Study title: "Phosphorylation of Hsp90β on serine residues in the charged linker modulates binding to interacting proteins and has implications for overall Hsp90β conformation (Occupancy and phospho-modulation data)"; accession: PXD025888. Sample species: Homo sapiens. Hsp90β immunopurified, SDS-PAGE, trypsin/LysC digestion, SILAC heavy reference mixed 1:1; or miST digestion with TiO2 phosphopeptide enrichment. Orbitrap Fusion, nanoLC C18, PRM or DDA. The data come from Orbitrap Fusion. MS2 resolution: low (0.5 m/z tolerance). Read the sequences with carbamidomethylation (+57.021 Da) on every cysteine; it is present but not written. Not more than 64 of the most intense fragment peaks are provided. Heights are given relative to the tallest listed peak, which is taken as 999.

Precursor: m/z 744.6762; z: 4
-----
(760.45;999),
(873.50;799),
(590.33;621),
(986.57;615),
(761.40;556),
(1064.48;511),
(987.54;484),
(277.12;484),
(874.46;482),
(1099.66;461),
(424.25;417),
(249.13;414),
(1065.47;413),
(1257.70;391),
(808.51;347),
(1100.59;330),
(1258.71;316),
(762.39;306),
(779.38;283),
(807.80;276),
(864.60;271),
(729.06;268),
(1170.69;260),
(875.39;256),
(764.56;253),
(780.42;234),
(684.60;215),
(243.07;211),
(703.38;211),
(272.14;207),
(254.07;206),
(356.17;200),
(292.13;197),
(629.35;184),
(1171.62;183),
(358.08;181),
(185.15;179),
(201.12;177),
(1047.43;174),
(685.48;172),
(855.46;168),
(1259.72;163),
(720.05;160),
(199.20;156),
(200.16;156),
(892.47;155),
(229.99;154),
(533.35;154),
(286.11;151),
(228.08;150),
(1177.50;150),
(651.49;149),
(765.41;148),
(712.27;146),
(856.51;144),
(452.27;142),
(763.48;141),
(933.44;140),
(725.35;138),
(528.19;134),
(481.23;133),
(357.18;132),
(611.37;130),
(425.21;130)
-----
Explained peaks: 292.13 -> y2; 533.35 -> y4; 590.33 -> y5; 703.38 -> y6; 760.45 -> y7; 873.50 -> y8; 986.57 -> y9; 1099.66 -> y10; 1170.69 -> y11; 1257.70 -> y12; 629.35 -> y12^2; 729.06 -> y14^2; 764.56 -> y15^2; 864.60 -> y17^2; 277.12 -> b2; 424.25 -> b3; 779.38 -> b6; 892.47 -> b7; 1064.48 -> b9; 1177.50 -> b10; 720.05 -> y14-H2O^2; 1047.43 -> b9-NH3; 249.13 -> a2; 807.80 -> y16^2 or y24-H2O^3; 855.46 -> y8-H2O or y17-H2O^2; 425.21 -> b3 M+1; 761.40 -> y7 M+1; 874.46 -> y8 M+1; 987.54 -> y9 M+1; 1065.47 -> b9 M+1; 1100.59 -> y10 M+1; 1171.62 -> y11 M+1; 1258.71 -> y12 M+1
Sequence: IYFLNQLGDLALSAAQSALLLGIGLQHK[+8.0142], 99%
Mods: a heavy SILAC label on K28; Chemical formula: C131[13C]6H223N33[15N]2O38; Calculated monoisotopic mass: 2974.6735 Da; Precursor error: +0.7 ppm; Bonds covered: 19 of 27; Protein's organism: Homo sapiens; Residues the ladder does not order: I1-Y2, L4-Q6, G8-D9, L12-S13, A15-Q16, L25-Q26, H27-K28